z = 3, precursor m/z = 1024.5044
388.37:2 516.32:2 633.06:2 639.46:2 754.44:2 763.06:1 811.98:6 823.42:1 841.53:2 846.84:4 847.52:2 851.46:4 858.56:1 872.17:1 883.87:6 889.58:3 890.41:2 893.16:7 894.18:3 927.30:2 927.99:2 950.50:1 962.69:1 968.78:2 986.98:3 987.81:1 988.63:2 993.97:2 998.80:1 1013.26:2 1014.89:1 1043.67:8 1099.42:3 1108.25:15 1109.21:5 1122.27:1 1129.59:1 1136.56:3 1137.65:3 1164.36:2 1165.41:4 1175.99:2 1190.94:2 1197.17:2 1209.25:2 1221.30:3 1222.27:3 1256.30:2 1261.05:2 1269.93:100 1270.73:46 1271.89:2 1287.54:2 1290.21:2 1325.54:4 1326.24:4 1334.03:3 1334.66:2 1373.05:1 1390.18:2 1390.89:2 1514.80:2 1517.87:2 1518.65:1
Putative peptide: EYLQPLIEGEDYPPYKN(deam)GLPDYVVMK [highly likely]
Modifications: deamidation on N17
Monoisotopic mass: 3070.4885 Da
Precursor mass error: +0.9 ppm
Share of listed intensity explained: 48%
Backbone bonds with an ion: 10 of 25
Measured neutral mass: 3070.491 Da
Residues the ladder does not order: E1-Y2, E8-D11, Y12-Y15, N17-L19, D21-K26
What each peak is:
y22^2: 1269.93
y19^2: 1108.25
y15^2: 893.16
y7: 851.46
y10: 1136.56
y23^3: 889.58
y23^2: 1334.03
y21^2: 1221.30
b3-H2O: 388.37
b4-H2O: 516.32
y24^3: 927.30
y6: 754.44
y11^2: 633.06

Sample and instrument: Species in the dataset: Bathymodiolus thermophilus and Bathymodiolus azoricus. Sample conditions: material: gill tissue. Cleaved with trypsin. Expect fragment mass errors of up to 0.5 m/z.